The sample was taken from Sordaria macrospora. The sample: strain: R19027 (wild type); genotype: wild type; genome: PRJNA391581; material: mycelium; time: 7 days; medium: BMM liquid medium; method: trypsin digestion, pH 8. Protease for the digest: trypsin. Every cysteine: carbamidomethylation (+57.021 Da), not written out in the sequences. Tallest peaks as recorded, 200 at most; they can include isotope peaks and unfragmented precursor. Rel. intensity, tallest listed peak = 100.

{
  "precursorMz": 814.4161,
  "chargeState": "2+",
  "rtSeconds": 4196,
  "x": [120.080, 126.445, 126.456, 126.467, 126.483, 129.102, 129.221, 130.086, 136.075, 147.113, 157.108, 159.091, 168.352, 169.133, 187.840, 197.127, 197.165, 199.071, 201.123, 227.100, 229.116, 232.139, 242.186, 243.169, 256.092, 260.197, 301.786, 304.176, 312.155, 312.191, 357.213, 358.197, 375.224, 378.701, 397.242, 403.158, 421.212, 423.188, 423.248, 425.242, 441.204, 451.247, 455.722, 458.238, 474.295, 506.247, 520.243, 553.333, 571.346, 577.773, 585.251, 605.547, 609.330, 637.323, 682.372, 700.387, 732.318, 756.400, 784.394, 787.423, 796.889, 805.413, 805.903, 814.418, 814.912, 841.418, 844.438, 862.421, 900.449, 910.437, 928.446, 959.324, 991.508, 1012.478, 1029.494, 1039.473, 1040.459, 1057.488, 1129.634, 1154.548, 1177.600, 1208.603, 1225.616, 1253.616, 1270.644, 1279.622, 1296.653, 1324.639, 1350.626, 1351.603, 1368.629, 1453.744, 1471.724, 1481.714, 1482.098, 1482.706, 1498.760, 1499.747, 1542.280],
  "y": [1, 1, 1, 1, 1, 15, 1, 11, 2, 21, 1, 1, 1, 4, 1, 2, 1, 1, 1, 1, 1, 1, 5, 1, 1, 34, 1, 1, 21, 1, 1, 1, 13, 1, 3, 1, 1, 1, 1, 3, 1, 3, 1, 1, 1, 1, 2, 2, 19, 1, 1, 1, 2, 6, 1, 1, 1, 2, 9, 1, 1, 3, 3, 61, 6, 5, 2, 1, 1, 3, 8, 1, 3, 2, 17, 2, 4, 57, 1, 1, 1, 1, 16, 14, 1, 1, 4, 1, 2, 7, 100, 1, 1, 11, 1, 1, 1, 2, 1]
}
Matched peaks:
147.113: y1+
260.197: y2+
375.224: y3+
474.295: y4+
571.346: y5+
700.387: y6+
787.423: y7+
844.438: y8+
991.508: y9+
1177.600: y10+
1471.724: y12+
304.176: b2+
451.247: b3+
637.323: b4+
784.394: b5+
841.418: b6+
421.212: b6++
928.446: b7+
1057.488: b8+
1154.548: b9+
577.773: b9++
1253.616: b10+
1368.629: b11+
1481.714: b12+
129.102: y1-H2O+
130.086: y1-NH3+
242.186: y2-H2O+
243.169: y2-NH3+
357.213: y3-H2O+
358.197: y3-NH3+
553.333: y5-H2O+
682.372: y6-H2O+
910.437: b7-H2O+
455.722: b7-H2O++
1039.473: b8-H2O+
1040.459: b8-NH3+
520.243: b8-H2O++
1350.626: b11-H2O+
1351.603: b11-NH3+
423.248: a3+
609.330: a4+
756.400: a5+
900.449: a7+
1029.494: a8+
1225.616: a10+
805.413: precursor-H2O++
805.903: precursor-NH3++
814.418: precursor++
169.133: PV-CO internal
197.127: PV internal
201.123: DL-CO internal
229.116: DL internal
312.155: PVD internal
425.242: PVDL internal
120.080: Imm-F
159.091: Imm-W
1482.706: b12+ 13C
Proposed sequence: RFFWFGSEPVDLK [99%]
Elemental formula: C80H110N18O19; Bonds covered: 12 of 12; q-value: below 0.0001; From protein: PH domain-containing protein (SMACR_00211, A0A8S9A1B3); Measured neutral mass: 1626.818 Da; Residues whose order the peaks leave open: none